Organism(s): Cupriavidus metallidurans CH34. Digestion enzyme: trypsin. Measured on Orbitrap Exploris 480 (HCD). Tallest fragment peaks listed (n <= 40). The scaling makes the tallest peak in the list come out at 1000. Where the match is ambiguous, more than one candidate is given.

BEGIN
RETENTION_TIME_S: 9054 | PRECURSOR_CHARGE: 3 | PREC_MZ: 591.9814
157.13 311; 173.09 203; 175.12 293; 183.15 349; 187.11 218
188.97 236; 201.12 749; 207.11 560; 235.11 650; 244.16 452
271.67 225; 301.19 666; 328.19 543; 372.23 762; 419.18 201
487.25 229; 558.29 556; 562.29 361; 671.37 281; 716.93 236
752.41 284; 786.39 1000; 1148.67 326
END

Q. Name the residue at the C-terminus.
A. It is lysine (K).

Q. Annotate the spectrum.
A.
207.11  a2
235.11  b2
244.16  y2
301.19  y3
328.19  int VDL
372.23  y4
487.25  y5
558.29  y6
562.29  b5
671.37  y7
786.39  y8

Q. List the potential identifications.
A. AYVDLVDLVDLADAGPK
Match confidence: near certain

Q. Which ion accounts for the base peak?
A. mz=786.39; ion=y8; description=the last 8 residues (DLADAGPK), charge 1+

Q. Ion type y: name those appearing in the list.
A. y2, y3, y4, y5, y6, y7 and y8.